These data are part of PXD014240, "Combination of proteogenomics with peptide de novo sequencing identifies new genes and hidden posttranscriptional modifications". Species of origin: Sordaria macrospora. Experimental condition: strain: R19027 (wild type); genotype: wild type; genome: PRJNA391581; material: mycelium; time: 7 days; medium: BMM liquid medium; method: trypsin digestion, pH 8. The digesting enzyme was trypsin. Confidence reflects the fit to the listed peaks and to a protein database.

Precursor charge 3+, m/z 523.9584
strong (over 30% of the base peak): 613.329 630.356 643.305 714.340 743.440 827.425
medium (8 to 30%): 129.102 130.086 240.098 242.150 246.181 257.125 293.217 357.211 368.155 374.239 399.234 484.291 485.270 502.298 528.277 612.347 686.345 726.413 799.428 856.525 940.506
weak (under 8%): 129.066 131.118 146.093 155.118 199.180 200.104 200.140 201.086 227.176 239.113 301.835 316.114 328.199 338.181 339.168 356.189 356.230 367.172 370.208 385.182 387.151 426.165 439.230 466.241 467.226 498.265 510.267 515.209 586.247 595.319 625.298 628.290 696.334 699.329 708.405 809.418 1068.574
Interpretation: GAADISQALRLGELR
Conf.: 30%
Alternatives: none of these, 70%
What each peak is: {"b2": 129.066, "b3": 200.104, "y3-H2O": 399.234, "b7-H2O": 625.298, "b7": 643.305, "a8": 686.345, "b8-H2O": 696.334, "b8": 714.340, "a9": 799.428, "b9-H2O": 809.418, "b9": 827.425, "y7": 856.525}